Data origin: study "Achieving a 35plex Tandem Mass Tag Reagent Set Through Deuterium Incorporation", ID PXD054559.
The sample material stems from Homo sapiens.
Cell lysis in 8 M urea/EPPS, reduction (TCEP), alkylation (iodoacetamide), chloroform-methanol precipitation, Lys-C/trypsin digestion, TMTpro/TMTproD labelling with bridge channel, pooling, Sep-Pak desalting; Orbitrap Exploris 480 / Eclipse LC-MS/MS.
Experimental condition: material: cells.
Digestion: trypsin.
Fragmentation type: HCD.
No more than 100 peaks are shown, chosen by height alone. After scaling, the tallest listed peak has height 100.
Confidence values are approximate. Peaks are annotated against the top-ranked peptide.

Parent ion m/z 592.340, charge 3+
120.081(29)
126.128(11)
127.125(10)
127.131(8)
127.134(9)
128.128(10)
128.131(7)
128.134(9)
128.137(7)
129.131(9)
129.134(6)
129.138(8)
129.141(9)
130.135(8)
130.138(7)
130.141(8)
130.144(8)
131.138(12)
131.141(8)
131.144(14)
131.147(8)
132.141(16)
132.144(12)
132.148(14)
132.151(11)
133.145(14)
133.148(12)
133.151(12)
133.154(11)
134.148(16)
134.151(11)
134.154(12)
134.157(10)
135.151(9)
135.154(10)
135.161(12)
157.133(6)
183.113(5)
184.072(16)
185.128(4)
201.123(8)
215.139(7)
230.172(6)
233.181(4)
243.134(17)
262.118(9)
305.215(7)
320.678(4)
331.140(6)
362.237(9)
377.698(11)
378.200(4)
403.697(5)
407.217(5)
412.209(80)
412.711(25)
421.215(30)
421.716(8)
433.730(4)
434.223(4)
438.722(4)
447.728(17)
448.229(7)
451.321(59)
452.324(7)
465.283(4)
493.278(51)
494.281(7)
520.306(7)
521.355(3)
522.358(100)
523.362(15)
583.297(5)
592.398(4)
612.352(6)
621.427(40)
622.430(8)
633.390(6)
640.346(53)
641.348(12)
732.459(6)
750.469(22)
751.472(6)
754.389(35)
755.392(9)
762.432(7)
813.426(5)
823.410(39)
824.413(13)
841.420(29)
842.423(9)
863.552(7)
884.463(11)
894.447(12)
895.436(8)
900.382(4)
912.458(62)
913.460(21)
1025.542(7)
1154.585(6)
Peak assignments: y1 = 451.321, y2 = 522.358, y3 = 621.427, y4 = 750.469, y5 = 863.552, b1 = 362.237, b2 = 493.278, b3 = 640.346, b4 = 754.389, b5 = 841.420, b6 = 912.458, b7 = 1025.542, b8 = 1154.585, y4-18 = 732.459, b5-18 = 823.410, b6-18 = 894.447, b6-17 = 895.436, a2 = 465.283, a3 = 612.352, a5 = 813.426, a6 = 884.463, int(AL-28) = 157.133, int(AL) = 185.128, int(LE-28) = 215.139, int(LE) = 243.134, int(FN) = 262.118, imm(F) = 120.081, tag ion = 305.215, tag reporter = 126.128, tag reporter = 127.125, tag reporter = 127.131, tag reporter = 127.134, tag reporter = 128.128, tag reporter = 128.131, tag reporter = 128.134, tag reporter = 128.137, tag reporter = 129.131, tag reporter = 129.134, tag reporter = 129.138, tag reporter = 129.141, tag reporter = 130.135, tag reporter = 130.138, tag reporter = 130.141, tag reporter = 130.144, tag reporter = 131.138, tag reporter = 131.141, tag reporter = 131.144, tag reporter = 131.147, tag reporter = 132.141, tag reporter = 132.144, tag reporter = 132.148, tag reporter = 132.151, tag reporter = 133.145, tag reporter = 133.148, tag reporter = 133.151, tag reporter = 133.154, tag reporter = 134.148, tag reporter = 134.151, tag reporter = 134.154, tag reporter = 134.157, tag reporter = 135.151, tag reporter = 135.154, tag reporter = 135.161, y1 iso1 = 452.324, b2 iso1 = 494.281, y2 iso1 = 523.362, y3 iso1 = 622.430, b3 iso1 = 641.348, y4 iso1 = 751.472, b4 iso1 = 755.392, b5-18 iso1 = 824.413, b5 iso1 = 842.423, b6 iso1 = 913.460
Assignment: (+304.21)-GMFNSALEVAK(+304.21) (confident, 99%)
Elemental formula: C67[13C]14H133N15[15N]4O22S | Bonds covered: 10 of 10 | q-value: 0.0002 | Stretches of unproven order: none
Probably co-isolated: (+304.21)-TGGLEIDSDFGGFR, 3+, precursor 592.30. Ions: b3 = 520.306, y5 = 583.297, b4 = 633.390, b5 = 762.432, y8 = 900.382